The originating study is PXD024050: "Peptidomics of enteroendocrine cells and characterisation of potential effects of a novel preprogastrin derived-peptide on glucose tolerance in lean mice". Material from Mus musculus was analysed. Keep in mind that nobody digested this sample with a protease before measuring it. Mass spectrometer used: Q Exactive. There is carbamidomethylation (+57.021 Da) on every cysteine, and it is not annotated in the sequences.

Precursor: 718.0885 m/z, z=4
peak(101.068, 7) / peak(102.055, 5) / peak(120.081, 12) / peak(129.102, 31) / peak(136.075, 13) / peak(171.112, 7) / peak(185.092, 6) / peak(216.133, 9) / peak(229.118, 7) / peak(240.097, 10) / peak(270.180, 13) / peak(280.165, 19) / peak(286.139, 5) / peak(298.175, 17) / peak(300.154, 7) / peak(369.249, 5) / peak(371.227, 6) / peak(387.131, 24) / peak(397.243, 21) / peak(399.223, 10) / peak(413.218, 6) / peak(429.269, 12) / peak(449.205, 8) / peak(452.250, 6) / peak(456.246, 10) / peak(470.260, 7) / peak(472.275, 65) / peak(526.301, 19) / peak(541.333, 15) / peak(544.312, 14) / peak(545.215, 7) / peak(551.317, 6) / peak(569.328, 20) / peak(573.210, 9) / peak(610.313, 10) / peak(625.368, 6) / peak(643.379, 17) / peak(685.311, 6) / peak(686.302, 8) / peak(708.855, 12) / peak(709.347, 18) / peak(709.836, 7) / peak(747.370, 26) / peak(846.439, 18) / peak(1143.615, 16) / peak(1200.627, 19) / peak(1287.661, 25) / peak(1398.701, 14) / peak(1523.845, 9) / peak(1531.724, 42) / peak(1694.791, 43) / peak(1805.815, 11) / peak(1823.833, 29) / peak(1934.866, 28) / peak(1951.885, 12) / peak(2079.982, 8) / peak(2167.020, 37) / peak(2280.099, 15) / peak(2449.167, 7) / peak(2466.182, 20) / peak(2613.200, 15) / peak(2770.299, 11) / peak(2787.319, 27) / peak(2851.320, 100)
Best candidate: QQM(+15.99)WISKQEYDESGPSIVHRKCF
ID confidence: 0.99
Chemical formula: C125H189N35O39S2
Theoretical neutral mass: 2868.3323 Da
Precursor error: -2.6 ppm
Order not fixed by the main ion series: P15-I17, R20-F23
Ion assignments: 102.06 imm. E; 120.08 imm. F; 136.08 imm. Y; 185.09 PS internal; 216.13 SK internal; 240.10 b2-NH3; 280.17 PSI-H2O internal; 298.18 PSI internal; 387.13 b3-NH3; 397.24 PSIV internal; 573.21 b4-NH3; 610.31 y4; 685.31 b5-H2O; 708.86 y12(2+); 747.37 y5; 846.44 y6; 1143.62 y9; 1200.63 y10; 1287.66 y11; 1398.70 y12-H2O; 1531.72 y13; 1694.79 y14; 1823.83 y15; 1934.87 y16-NH3; 1951.89 y16; 2079.98 y17; 2167.02 y18; 2280.10 y19; 2449.17 y20-NH3; 2466.18 y20; 2613.20 y21